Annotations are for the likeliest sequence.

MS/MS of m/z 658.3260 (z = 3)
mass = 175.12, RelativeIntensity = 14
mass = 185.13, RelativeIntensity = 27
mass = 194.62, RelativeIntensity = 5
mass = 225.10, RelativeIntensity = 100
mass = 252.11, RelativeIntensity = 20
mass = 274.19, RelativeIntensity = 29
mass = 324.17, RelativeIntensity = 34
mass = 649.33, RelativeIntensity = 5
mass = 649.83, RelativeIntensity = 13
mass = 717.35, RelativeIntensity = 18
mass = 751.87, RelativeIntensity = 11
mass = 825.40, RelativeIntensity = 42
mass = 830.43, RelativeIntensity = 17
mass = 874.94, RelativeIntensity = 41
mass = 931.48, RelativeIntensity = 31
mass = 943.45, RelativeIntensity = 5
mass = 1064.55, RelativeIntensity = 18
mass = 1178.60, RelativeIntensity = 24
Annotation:
- 175.12: y1
- 194.62: y3^2
- 225.10: b2
- 324.17: b3
- 751.87: y13^2
- 825.40: y14^2
- 874.94: y15^2
Assignment: SHVFGWKAEEAVEN[Deamidated]GRR
Chance of being right: 0.85
Formula: C86H129N27O27
Calculated mass: 1971.9551 Da
Share of listed intensity explained: 54%
Bond coverage: 5 of 16
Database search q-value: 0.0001
Protein: Cysteine desulfurase IscS (iscS, Q88PK8)
Location: 40-56
Organism: Pseudomonas putida
Neutral mass: 1971.956 Da

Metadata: Sample source (organism): Pseudomonas putida KT2440. Sample conditions: strain: PaW85 (KT2440 isogenic); material: whole cells; genotype: wild type; medium: M9 glucose + casamino acids; time: mid-log phase. Enzymatic digestion was performed using trypsin. The data come from LTQ Orbitrap XL.